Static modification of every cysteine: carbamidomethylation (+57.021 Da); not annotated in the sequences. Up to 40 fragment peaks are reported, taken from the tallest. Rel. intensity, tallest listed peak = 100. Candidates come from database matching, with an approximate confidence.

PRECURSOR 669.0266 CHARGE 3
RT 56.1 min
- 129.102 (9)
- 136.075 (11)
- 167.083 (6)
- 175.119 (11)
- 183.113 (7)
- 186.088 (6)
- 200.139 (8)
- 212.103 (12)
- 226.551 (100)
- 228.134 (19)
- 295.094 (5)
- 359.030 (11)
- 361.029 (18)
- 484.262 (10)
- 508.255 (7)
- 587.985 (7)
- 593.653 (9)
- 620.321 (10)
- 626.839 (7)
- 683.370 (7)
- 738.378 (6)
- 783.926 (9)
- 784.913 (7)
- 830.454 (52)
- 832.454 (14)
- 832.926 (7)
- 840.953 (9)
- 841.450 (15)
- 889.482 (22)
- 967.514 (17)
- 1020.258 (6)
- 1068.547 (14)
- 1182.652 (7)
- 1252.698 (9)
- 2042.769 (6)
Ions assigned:
- 175.119: y1
- 200.139: a2
- 212.103: int NP
- 228.134: b2
- 484.262: y9^2
- 620.321: y6
- 626.839: y12^2
- 783.926: y16^2
- 830.454: y8
- 840.953: y17^2
- 841.450: y17^2 M+1
- 889.482: y18^2
- 967.514: y9
- 1068.547: y10
- 1252.698: y12
Plausible peptides:
1. INPNGGSIALTHPLGMTGVR [0.90]
Calculated mass: 2004.0575 Da
Error: +0.2 ppm
Bonds covered: 9 of 19
From protein: 3-ketoacyl-CoA thiolase (FOMPIDRAFT_1028059, S8EJ84)
Position in protein: 338-357
Observed mass: 2004.058 Da
Order not shown by the fragments: I1-N2, G5-I8, A9-L10, P13-L14, G15-V19

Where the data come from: Derived from Fomitopsis pinicola. Enzyme: trypsin. The peptides were measured on Orbitrap Exploris 480.